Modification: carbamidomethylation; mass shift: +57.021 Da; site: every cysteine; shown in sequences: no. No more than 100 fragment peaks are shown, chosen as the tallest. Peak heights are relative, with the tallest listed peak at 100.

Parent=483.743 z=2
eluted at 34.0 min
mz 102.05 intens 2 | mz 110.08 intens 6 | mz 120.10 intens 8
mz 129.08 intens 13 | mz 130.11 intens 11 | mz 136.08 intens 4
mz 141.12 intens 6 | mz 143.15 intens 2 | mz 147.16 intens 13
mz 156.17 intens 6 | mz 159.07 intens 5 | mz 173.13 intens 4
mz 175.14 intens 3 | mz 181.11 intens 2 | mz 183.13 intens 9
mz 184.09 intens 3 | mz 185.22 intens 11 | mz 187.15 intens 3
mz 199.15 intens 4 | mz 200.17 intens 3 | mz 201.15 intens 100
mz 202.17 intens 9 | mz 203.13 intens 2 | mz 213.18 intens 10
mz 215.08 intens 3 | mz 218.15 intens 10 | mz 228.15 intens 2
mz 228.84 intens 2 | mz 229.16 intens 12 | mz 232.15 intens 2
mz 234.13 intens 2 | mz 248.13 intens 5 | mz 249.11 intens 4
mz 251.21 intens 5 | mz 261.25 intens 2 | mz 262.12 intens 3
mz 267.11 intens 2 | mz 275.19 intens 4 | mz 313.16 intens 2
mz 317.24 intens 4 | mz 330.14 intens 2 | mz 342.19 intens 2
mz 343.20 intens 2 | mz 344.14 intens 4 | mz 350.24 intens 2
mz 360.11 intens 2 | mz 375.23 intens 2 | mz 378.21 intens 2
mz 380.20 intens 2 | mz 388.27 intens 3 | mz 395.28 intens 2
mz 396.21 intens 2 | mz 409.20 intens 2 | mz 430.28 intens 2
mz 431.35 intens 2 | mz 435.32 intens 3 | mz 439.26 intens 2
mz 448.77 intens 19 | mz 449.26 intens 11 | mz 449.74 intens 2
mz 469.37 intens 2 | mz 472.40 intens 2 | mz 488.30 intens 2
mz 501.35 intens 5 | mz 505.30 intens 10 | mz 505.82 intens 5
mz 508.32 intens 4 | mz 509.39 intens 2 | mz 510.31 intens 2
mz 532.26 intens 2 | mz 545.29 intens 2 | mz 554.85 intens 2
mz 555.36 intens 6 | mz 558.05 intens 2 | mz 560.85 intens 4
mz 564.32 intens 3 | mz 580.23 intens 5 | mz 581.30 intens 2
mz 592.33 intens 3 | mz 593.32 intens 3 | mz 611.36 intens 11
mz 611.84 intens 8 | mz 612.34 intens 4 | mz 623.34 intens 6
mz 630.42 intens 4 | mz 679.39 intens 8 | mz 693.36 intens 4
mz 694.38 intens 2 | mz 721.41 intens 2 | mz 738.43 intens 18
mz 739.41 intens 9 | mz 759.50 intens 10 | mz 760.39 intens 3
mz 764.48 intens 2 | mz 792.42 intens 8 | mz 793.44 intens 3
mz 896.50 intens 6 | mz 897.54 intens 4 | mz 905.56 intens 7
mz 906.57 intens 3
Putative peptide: DLDDLFTK
Probability correct: 99%
Next best: none found
PTMs: none | Formula: C43H67N9O16 | Share of listed intensity explained: 37% | Backbone bonds with an ion: 6 of 7 | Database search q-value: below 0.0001 | Protein's organism: Nitrosopumilus maritimus
Fragment annotation: 120.10 -> imm(F), 129.08 -> y1-H2O, 147.16 -> y1, 201.15 -> a2, 229.16 -> b2, 248.13 -> y2, 344.14 -> b3, 378.21 -> y3-NH3, 395.28 -> y3, 508.32 -> y4, 623.34 -> y5, 721.41 -> y6-NH3, 738.43 -> y6, 739.41 -> y6 iso1, 792.42 -> a7

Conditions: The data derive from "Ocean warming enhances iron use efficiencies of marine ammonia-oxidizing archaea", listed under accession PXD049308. Sampled organism(s): Nitrosopumilus maritimus SCM1. Sample conditions: strain: SCM1; material: whole cells; medium: trace metal clean medium with 1 mM ammonia. The proteins were cleaved with trypsin. Spectra were acquired on Orbitrap Fusion. Fragments were measured at unit resolution, so match them within 0.5 m/z.